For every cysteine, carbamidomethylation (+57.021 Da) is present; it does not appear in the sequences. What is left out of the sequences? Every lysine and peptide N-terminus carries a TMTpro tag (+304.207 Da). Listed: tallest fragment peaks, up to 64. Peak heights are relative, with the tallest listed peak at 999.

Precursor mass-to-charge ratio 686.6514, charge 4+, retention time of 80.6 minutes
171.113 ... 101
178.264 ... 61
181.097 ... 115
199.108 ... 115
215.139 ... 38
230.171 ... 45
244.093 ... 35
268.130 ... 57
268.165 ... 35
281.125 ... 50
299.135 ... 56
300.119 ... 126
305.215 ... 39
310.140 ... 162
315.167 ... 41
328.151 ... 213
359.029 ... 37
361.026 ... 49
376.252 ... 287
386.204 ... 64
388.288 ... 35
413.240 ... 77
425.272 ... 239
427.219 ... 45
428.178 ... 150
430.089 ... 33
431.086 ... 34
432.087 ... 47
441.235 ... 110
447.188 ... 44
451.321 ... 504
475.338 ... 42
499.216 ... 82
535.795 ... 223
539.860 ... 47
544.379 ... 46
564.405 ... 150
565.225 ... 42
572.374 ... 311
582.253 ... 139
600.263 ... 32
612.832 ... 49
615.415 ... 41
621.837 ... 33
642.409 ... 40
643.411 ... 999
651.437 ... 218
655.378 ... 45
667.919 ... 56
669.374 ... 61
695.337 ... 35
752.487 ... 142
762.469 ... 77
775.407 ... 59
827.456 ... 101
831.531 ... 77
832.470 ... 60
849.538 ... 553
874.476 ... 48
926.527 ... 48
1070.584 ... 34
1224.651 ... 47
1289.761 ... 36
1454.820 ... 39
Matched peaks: 171.113 int. VA, 181.097 int. PT-H2O, 199.108 int. PT, 215.139 int. TI, 244.093 int. NE, 268.165 int. PVA, 281.125 int. PSN-H2O, 299.135 int. PSN, 305.215 cleaved tag, 310.140 int. PTE-H2O, 328.151 int. PTE, 376.252 b1+, 425.272 y5++, 427.219 int. VPTE, 428.178 int. PSNE, 441.235 int. PTEI, 451.321 y1+, 499.216 int. PSNEA, 544.379 a3+, 564.405 y2+, 572.374 b3+, 600.263 int. PSNEAT, 615.415 a4+, 643.411 b4+, 651.437 y3+, 752.487 y4+, 831.531 y5-H2O+, 849.538 y5+, 1070.584 b8+, 1224.651 b10-H2O+, 1289.761 y9+, 1454.820 b12+
Best hit: APVAPSNEATIVPTEIPTSLK
Probability correct: 99%
Alternative assignments: nothing close
PTMs: only the fixed ones
Elemental formula: C111[13C]14H209N25[15N]4O38
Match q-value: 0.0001
Order taken from the database: P2-V3, P5-E8, A9-V12, P13-I16

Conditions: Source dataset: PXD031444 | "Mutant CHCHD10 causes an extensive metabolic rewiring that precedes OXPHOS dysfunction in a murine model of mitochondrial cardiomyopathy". Organism of origin: Mus musculus. Conditions of this sample: material: heart. Protein digestion was performed with trypsin. Note that the data were acquired on Orbitrap Fusion Lumos with HCD fragmentation.